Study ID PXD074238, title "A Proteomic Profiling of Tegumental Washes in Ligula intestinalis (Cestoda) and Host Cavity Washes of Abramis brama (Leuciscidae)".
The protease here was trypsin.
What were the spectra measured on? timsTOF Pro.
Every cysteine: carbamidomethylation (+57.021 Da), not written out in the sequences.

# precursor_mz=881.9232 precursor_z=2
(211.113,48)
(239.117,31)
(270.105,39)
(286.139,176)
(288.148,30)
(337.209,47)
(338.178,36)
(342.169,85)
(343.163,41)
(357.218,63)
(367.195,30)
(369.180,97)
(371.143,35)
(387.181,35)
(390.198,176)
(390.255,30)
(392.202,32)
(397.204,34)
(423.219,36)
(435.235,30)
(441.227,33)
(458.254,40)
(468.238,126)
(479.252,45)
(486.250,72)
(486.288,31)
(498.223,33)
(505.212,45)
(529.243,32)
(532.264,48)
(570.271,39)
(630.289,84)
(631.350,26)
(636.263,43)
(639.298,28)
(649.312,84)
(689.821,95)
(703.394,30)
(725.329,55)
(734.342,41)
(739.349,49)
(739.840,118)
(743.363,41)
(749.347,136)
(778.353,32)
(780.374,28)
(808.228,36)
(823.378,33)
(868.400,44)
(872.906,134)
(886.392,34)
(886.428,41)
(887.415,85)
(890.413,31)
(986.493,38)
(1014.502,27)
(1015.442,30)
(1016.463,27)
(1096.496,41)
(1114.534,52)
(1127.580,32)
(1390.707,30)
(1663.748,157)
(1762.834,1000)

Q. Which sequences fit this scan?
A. VGEVTYVEHLMDGEGK (confident)

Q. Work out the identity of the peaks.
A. 286.139 (b3), 367.195 (b4-H2O), 390.198 (y4), 468.238 (b5-H2O), 486.250 (b5), 630.289 (y11-H2O^2), 636.263 (y6), 639.298 (y11^2), 649.312 (b6), 689.821 (y12^2), 739.349 (y13^2), 749.347 (y7), 823.378 (y15-H2O^2), 868.400 (y8-H2O), 872.906 (precursor-H2O^2), 886.392 (y8), 986.493 (a9), 1014.502 (b9), 1015.442 (y9), 1096.496 (y10-H2O), 1114.534 (y10), 1127.580 (b10), 1663.748 (y15), 1762.834 (precursor)

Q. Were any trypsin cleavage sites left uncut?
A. None were missed.

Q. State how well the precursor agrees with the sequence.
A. The calculated value is m/z 881.9195, and the resulting error is +4.3 ppm.